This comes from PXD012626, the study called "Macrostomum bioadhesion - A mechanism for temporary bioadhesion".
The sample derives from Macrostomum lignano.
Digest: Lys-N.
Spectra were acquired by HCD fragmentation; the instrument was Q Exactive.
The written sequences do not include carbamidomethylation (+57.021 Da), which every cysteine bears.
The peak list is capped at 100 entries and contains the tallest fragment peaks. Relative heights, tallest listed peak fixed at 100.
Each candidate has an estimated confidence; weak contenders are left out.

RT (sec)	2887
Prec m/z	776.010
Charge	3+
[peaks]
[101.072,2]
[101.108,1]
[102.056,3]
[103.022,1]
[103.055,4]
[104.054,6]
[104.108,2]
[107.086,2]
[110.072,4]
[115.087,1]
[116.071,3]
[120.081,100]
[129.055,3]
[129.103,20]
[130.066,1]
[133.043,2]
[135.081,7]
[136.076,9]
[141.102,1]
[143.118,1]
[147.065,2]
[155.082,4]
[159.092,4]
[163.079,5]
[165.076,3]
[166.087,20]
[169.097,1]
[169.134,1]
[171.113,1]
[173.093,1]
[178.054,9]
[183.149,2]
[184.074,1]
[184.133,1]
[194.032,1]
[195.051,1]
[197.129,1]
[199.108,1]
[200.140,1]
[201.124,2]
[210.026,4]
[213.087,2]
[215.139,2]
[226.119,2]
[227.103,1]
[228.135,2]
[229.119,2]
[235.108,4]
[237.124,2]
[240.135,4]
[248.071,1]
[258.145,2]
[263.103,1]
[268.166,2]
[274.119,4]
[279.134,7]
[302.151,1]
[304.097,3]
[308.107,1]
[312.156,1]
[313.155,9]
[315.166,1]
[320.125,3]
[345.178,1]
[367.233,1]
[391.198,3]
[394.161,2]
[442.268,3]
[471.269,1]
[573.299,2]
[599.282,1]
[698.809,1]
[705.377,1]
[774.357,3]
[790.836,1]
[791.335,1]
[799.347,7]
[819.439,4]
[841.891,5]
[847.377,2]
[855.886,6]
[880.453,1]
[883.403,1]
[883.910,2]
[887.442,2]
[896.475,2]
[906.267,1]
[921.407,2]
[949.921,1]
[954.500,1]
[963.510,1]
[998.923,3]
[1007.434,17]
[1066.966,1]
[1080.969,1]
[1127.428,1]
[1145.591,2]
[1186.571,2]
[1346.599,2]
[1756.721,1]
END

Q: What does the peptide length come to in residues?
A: 19 residues long.

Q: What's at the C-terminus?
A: F = phenylalanine.

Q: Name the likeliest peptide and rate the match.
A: KESCYCGNQIRSNLMGDFF, high

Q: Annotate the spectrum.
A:
Imm-Q	101.072
a1	101.108
Imm-E	102.056
Imm-M	104.054
Imm-F	120.081
Imm-C(cam)	133.043
Imm-Y	136.076
y1	166.087
b3 2+	173.093
NL-CO internal	200.140
NL internal	228.135
DF-CO internal	235.108
b2-H2O	240.135
SC internal	248.071
b2	258.145
DF internal	263.103
MGD internal	304.097
y2	313.155
SNL internal	315.166
GDF internal	320.125
b3	345.178
IRSN internal	471.269
b11 2+	698.809
b13-NH3 2+	790.836
b13-NH3 2+ M+1	791.335
b13 2+	799.347
b14-NH3 2+	847.377
b14 2+	855.886
b15 2+	921.407
b16 2+	949.921
b17-NH3 2+	998.923
b17 2+	1007.434
b18 2+	1080.969
b9	1127.428

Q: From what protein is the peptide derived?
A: WSC domain-containing protein (BOX15_Mlig001771g1, A0A267GHV5), residues 73 to 91.

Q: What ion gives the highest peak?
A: It is Imm-F at m/z 120.081: the immonium ion of phenylalanine.

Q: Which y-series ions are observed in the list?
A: y1 and y2.